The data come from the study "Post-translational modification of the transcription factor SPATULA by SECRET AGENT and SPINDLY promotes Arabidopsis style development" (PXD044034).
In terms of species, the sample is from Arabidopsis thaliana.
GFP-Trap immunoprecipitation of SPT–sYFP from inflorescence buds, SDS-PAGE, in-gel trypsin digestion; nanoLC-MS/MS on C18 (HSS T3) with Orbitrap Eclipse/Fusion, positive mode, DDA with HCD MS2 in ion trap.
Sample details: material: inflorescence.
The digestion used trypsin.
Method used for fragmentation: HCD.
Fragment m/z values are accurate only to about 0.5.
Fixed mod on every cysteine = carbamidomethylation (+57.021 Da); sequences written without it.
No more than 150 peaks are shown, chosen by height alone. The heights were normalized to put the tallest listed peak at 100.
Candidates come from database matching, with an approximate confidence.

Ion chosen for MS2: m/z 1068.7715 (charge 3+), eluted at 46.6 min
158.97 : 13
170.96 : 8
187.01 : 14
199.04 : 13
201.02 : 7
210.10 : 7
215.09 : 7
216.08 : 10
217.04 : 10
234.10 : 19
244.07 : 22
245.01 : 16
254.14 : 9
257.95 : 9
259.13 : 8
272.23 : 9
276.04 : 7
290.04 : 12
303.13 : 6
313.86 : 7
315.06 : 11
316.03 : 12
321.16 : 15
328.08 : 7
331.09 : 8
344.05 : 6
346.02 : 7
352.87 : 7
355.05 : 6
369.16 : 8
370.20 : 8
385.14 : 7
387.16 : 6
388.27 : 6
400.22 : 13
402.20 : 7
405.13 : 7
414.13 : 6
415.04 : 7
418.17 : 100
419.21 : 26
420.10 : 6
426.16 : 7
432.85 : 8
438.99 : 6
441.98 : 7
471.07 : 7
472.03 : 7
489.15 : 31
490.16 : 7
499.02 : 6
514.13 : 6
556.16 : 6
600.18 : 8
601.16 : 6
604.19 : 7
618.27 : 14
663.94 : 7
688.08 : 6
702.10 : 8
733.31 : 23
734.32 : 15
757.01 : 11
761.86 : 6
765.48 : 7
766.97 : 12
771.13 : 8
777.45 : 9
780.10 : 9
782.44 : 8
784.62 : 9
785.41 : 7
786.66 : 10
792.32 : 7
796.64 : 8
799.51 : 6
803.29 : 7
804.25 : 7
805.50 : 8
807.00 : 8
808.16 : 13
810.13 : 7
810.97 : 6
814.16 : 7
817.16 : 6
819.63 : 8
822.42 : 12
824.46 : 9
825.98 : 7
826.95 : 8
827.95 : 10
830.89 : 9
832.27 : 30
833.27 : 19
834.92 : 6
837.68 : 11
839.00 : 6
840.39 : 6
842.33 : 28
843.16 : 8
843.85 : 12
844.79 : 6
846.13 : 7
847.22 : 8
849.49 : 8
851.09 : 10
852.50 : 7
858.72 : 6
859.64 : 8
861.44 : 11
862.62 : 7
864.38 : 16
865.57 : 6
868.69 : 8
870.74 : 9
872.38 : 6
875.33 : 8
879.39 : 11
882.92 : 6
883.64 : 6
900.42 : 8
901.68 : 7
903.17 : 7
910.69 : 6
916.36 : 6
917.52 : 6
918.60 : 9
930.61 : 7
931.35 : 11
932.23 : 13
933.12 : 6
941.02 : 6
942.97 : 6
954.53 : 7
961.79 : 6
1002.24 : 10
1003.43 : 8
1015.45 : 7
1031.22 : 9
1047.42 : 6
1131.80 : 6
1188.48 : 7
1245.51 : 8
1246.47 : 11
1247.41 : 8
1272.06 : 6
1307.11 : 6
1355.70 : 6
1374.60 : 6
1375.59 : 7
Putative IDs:
1) SVGASGNETDEYDCESEEGGEAVVDEAPSSK | 0.99
Modified residues: only the fixed ones; Calculated monoisotopic mass: 3203.2844 Da; Precursor mass error: +2.6 ppm; Share of listed intensity explained: 32%; Stretches of unproven order: S1-V2, G6-T9, D10-E11, Y12-E17, G20-A22, S30-K31
Fragment ions: 158.97 (a2), 187.01 (b2), 216.08 (a3 or y2-H2O), 217.04 (y2-NH3), 234.10 (y2), 244.07 (b3), 303.13 (y3-H2O), 315.06 (b4), 321.16 (y3), 402.20 (b5), 418.17 (y4), 419.21 (y4 iso1), 489.15 (y5), 490.16 (y5 iso1), 556.16 (b7-NH3), 618.27 (y6), 733.31 (y7), 803.29 (b9), 832.27 (y8), 833.27 (y8 iso1), 842.33 (b16-H2O^2), 900.42 (b10-H2O), 931.35 (y9), 1047.42 (b11), 1188.48 (y12), 1245.51 (y13), 1374.60 (y14)